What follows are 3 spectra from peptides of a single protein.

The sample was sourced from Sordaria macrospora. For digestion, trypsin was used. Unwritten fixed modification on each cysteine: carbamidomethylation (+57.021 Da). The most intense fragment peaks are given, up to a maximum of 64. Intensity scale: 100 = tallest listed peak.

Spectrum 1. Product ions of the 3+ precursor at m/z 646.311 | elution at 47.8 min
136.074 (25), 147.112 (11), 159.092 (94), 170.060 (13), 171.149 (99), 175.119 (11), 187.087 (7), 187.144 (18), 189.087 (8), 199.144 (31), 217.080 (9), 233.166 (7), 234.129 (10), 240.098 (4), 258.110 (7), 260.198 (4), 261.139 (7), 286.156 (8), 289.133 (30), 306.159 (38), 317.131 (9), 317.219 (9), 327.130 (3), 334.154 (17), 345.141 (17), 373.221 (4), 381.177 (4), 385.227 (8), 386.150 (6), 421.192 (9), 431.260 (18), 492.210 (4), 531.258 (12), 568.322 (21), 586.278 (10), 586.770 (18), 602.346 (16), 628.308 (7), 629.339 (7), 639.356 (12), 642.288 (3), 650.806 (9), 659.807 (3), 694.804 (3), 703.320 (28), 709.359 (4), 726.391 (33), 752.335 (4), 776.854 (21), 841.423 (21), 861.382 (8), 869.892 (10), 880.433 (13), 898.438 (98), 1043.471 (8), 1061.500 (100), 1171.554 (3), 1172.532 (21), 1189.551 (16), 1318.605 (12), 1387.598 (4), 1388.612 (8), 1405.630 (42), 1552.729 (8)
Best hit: VVWFSEQYGDSAHNGLK [near certain]
Labelled peaks:
147.112  y1
260.198  y2
317.219  y3
431.260  y4
568.322  y5
639.356  y6
726.391  y7
841.423  y8
898.438  y9
1061.500  y10
531.258  y10++
1189.551  y11
1318.605  y12
659.807  y12++
1405.630  y13
703.320  y13++
776.854  y14++
869.892  y15++
199.144  b2
385.227  b3
709.359  y7-NH3
880.433  y9-H2O
1171.554  y11-H2O
1172.532  y11-NH3
586.278  y11-H2O++
586.770  y11-NH3++
650.806  y12-H2O++
1388.612  y13-NH3
694.804  y13-NH3++
861.382  y15-NH3++
171.149  a2
189.087  int. SE-CO
217.080  int. SE
240.098  int. EQ-H2O
258.110  int. EQ
286.156  int. VW
306.159  int. WF-CO
327.130  int. SEQ-H2O
334.154  int. WF
345.141  int. SEQ
492.210  int. FSEQ
136.074  imm. Y
159.092  imm. W

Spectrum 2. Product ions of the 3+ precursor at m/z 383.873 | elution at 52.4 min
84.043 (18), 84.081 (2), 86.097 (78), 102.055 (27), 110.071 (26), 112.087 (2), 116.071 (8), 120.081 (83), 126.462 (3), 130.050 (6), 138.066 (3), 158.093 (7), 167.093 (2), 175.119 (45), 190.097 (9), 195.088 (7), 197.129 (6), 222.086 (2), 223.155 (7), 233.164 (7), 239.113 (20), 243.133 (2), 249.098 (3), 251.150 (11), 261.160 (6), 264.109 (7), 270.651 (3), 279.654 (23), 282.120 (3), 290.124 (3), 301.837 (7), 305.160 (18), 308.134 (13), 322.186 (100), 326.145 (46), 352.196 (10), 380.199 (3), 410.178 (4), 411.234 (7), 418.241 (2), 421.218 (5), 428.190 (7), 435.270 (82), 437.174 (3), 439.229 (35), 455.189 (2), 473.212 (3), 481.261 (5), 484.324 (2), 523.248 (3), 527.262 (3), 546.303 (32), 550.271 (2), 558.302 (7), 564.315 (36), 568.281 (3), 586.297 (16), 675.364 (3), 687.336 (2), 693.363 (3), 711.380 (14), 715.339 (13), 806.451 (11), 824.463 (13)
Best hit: STHLFELFR [near certain]
Labelled peaks:
175.119  y1
322.186  y2
435.270  y3
564.315  y4
711.380  y5
824.463  y6
481.261  y7++
326.145  b3
439.229  b4
586.297  b5
715.339  b6
158.093  y1-NH3
305.160  y2-NH3
418.241  y3-NH3
546.303  y4-H2O
693.363  y5-H2O
806.451  y6-H2O
308.134  b3-H2O
421.218  b4-H2O
568.281  b5-H2O
411.234  a4
558.302  a5
223.155  int. HL-CO
233.164  int. LF-CO
239.113  int. TH
243.133  int. EL
251.150  int. HL
261.160  int. LF
352.196  int. THL
527.262  int. HLFE
84.043  imm. E-H2O
86.097  imm. L/I
102.055  imm. E
110.071  imm. H
112.087  imm. R-NH3
120.081  imm. F

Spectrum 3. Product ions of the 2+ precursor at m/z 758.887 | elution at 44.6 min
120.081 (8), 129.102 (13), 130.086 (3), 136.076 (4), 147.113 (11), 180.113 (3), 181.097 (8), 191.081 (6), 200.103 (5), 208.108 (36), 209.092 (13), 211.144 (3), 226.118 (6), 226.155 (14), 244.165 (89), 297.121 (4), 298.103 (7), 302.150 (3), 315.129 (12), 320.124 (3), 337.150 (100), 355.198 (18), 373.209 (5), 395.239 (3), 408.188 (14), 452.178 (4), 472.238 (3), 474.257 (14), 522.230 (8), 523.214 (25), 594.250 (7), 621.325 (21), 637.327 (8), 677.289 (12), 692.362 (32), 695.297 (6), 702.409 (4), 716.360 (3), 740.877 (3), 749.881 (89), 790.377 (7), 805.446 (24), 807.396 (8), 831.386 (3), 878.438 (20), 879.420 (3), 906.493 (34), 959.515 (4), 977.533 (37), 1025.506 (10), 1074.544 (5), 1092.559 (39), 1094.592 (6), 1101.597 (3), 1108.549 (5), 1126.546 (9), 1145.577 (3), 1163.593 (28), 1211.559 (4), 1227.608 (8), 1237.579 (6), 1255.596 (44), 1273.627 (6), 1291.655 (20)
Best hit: QPQADATLAFTEPK [near certain]
Labelled peaks:
147.113  y1
244.165  y2
373.209  y3
474.257  y4
621.325  y5
692.362  y6
805.446  y7
906.493  y8
977.533  y9
1092.559  y10
1163.593  y11
1291.655  y12
226.118  b2
129.102  y1-H2O
130.086  y1-NH3
226.155  y2-H2O
355.198  y3-H2O
959.515  y9-H2O
1074.544  y10-H2O
1145.577  y11-H2O
637.327  y12-H2O++
208.108  b2-H2O
209.092  b2-NH3
337.150  b3-NH3
408.188  b4-NH3
522.230  b5-H2O
523.214  b5-NH3
594.250  b6-NH3
695.297  b7-NH3
807.396  b8-H2O
878.438  b9-H2O
879.420  b9-NH3
1025.506  b10-H2O
1126.546  b11-H2O
1255.596  b12-H2O
749.881  precursor-H2O++
200.103  int. QA
315.129  int. QAD
120.081  imm. F

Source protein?
Uncharacterized protein (SMACR_02978, A0A8S9A1Z7).

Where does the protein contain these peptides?
STHLFELFR (438-446), VVWFSEQYGDSAHNGLK (880-896), QPQADATLAFTEPK (965-978).

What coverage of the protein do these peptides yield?
Sequence coverage is 3% (40 of 1171 residues).